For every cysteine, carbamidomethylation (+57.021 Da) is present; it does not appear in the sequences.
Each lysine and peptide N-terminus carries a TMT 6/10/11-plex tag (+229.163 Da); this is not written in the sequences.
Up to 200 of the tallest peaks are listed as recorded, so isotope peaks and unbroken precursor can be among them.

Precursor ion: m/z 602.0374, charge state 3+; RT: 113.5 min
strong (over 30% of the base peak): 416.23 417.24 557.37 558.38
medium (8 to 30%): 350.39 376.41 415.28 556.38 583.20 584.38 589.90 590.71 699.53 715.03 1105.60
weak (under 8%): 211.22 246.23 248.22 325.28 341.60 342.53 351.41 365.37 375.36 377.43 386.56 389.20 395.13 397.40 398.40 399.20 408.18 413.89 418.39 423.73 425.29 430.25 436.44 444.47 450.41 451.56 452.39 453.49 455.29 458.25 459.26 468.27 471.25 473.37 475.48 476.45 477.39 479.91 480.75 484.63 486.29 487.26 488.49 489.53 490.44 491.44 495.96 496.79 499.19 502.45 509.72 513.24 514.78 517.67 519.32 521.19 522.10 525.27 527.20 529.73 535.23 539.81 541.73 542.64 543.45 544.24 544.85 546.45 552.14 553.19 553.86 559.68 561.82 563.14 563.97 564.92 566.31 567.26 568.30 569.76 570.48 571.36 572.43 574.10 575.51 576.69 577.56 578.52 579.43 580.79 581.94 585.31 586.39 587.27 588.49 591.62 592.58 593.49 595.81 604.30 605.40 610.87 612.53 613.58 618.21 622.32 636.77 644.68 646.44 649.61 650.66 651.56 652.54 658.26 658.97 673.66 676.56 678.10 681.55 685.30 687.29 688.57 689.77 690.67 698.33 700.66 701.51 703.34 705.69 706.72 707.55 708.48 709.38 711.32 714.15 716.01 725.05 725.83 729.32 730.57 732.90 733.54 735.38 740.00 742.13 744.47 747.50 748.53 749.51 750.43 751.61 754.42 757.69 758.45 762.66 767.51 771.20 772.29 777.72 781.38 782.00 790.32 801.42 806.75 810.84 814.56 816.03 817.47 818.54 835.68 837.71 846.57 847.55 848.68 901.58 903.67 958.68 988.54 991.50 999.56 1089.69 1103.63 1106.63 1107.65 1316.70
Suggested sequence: FLVGTVGSDPLIK
Certainty: 0.90
Mods: only the fixed ones
Chemical formula: C79[13C]8H144N16[15N]2O22
Monoisotopic mass: 1803.0912 Da
Mass error: -0.4 ppm
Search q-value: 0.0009
Taxon: Homo sapiens
Assigned peaks: 376.41 [y1+], 489.53 [y2+], 699.53 [y4+], 350.39 [y4++], 479.91 [y7++], 747.50 [b5+], 846.57 [b6+], 452.39 [b7++], 495.96 [b8++], 1105.60 [b9+], 584.38 [y3-H2O+], 377.43 [y1+ isotope], 585.31 [y3-H2O+ isotope], 700.66 [y4+ isotope], 748.53 [b5+ isotope], 847.55 [b6+ isotope], 1106.63 [b9+ isotope]

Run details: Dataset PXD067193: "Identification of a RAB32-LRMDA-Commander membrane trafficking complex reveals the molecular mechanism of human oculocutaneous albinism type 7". The sample was sourced from Homo sapiens. Sample details: material: GFP-trap pulldown from cultured cells; treatment: GFP-trap pull-down; method: TMT 10plex, high-pH fractionated, SPS-MS3, Proteome Discoverer result file. Protease: trypsin. Fragmentation was carried out by CID. Fragment masses are of low resolution, good to about 0.5 m/z.